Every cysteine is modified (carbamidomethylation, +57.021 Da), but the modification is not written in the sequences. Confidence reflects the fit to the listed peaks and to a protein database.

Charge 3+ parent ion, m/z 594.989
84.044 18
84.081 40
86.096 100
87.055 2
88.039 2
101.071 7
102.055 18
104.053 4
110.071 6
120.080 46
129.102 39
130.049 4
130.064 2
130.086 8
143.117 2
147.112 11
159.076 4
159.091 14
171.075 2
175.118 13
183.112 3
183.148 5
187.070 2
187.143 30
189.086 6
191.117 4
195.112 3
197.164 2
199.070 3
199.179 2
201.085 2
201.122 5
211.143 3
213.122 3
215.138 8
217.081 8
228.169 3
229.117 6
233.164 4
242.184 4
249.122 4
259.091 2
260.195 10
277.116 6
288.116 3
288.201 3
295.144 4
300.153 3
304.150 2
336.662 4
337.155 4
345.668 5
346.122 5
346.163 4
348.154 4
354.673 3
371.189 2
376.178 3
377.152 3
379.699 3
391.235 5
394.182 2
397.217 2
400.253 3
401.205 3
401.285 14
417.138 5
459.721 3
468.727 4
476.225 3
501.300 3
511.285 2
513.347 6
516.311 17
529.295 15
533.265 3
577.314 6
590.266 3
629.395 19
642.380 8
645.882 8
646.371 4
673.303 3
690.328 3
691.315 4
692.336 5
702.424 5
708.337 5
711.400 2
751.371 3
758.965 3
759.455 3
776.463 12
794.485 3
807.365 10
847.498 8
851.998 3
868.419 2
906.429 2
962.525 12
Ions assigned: imm Q-17 84.044, imm L/I 86.096, imm N 87.055, imm D 88.039, a_1 101.071, imm H 110.071, imm F 120.080, internal DA-28 159.076, y_1 175.118, internal DA 187.070, internal TL-28 187.143, internal LD-28 201.122, internal TL 215.138, internal LD 229.117, y_2 288.201, b_5-18^2 295.144, internal LDA 300.153, b_5^2 304.150, b_6-18^2 345.668, b_6-17^2 346.163, b_6^2 354.673, b_3-17 377.152, b_3 394.182, y_3 401.285, b_8-18^2 459.721, b_8^2 468.727, b_4-17 476.225, y_4 516.311, b_5-17 590.266, y_5 629.395, b_6-18 690.328, b_6-17 691.315, b_6 708.337, y_6 776.463, y_7 847.498, y_8 962.525
Possible peptides:
  QQHVNTLDAFLDLIR	99%
Mods: none
Molecular formula: C79H127N23O24
Share of listed intensity explained: 51%
Backbone bonds with an ion: 11 of 14
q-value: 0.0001
Neutral mass: 1781.945 Da
Residues the ladder does not order: Q1-H3, V4-N5
Likely interfering peptide: KLSAEISEEVKQEVDDWMLK, 4+, precursor 595.05. Ions: y_1 147.112, b_2 242.184, y_2 260.195, y_3 391.235, b_4 400.253, b_5 529.295, y_4 577.314, b_6 642.380, y_5 692.336, y_6 807.365, y_7 906.429

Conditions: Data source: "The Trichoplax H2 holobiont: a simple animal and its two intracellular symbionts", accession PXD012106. The sample was sourced from Trichoplax sp. H2. Recorded for this sample: material: whole animals. Proteins were cut into peptides with trypsin. The measurements used Q Exactive as the mass spectrometer and HCD for fragmentation.